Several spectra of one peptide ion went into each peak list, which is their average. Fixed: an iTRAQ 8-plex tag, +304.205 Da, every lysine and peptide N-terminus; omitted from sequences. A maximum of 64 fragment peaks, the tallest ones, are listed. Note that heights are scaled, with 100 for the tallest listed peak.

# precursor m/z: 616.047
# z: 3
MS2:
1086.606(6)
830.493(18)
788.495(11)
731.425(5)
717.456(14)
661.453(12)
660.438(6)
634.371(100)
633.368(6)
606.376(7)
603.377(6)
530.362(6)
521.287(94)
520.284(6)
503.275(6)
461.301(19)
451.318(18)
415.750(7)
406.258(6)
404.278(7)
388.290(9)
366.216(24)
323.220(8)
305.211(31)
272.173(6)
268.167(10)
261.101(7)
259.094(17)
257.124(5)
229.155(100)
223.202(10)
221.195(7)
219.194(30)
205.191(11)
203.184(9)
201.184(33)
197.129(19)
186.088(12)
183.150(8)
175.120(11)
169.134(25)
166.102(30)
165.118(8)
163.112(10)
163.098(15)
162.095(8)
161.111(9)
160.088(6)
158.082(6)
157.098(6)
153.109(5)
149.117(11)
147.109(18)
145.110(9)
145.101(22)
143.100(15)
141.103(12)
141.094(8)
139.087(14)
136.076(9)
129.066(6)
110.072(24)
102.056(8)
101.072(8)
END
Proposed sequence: TDIPVAGGAVKPL (very high, 99%)
PTMs: only the fixed ones
Calculated monoisotopic mass: 1845.1185 Da
Explained intensity: 41%
Residues whose order the peaks leave open: A6-A9, P12-L13
Peak labels: {"b3": 634.371, "y2": 229.155, "b2": 521.287, "tag ion": 305.211, "b5": 830.493, "internal-AGG": 186.088, "y3": 661.453, "internal-PVA": 268.167, "a3": 606.376, "b9": 1086.606, "b2-H2O": 503.275, "internal-GAVK": 660.438, "b1": 406.258, "b4": 731.425, "internal-AGGA": 257.124}

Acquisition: Taxon: Escherichia coli. Fragmentation | HCD.